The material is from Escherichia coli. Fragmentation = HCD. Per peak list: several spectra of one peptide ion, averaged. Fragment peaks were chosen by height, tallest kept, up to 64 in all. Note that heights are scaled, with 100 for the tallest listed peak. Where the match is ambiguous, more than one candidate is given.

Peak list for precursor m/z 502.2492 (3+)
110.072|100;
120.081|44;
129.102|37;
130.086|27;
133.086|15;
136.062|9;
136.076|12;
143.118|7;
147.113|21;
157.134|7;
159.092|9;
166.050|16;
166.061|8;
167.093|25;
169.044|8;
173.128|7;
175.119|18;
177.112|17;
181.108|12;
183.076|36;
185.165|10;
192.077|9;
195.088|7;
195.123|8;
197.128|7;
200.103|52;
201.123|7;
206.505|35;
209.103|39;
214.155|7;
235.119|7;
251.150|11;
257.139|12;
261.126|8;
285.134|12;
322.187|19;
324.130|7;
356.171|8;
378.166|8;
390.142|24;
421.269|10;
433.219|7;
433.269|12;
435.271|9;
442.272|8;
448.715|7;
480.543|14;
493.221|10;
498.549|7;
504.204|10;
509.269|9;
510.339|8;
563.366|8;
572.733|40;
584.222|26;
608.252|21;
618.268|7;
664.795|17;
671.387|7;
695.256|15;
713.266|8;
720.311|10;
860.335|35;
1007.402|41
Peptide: AQIAHFFEH[+57.0215]Y[+57.0215]K - long shot; AQIAH[+57.0215]FFEHY[+57.0215]K - long shot
These differ only in where the modification sits.
Fragment annotation (first sequence):
110.072|100 imm. H;
120.081|44 imm. F;
129.102|37 y1-18;
130.086|27 y1-17;
133.086|15 unknown;
136.062|9 unknown;
136.076|12 imm. Y;
143.118|7 unknown;
147.113|21 y1;
157.134|7 unknown;
159.092|9 unknown;
166.050|16 unknown;
166.061|8 unknown;
167.093|25 unknown;
169.044|8 unknown;
173.128|7 unknown;
175.119|18 unknown;
177.112|17 unknown;
181.108|12 unknown;
183.076|36 b2-17;
185.165|10 unknown;
192.077|9 unknown;
195.088|7 unknown;
195.123|8 unknown;
197.128|7 unknown;
200.103|52 b2;
201.123|7 unknown;
206.505|35 unknown;
209.103|39 unknown;
214.155|7 unknown;
235.119|7 unknown;
251.150|11 unknown;
257.139|12 unknown;
261.126|8 unknown;
285.134|12 unknown;
322.187|19 int(IAH);
324.130|7 unknown;
356.171|8 int(AHF);
378.166|8 unknown;
390.142|24 unknown;
421.269|10 unknown;
433.219|7 unknown;
433.269|12 unknown;
435.271|9 unknown;
442.272|8 unknown;
448.715|7 unknown;
480.543|14 unknown;
493.221|10 unknown;
498.549|7 unknown;
504.204|10 unknown;
509.269|9 unknown;
510.339|8 unknown;
563.366|8 unknown;
572.733|40 unknown;
584.222|26 unknown;
608.252|21 unknown;
618.268|7 int(FFEH[+57.0215]);
664.795|17 unknown;
671.387|7 unknown;
695.256|15 unknown;
713.266|8 unknown;
720.311|10 unknown;
860.335|35 unknown;
1007.402|41 unknown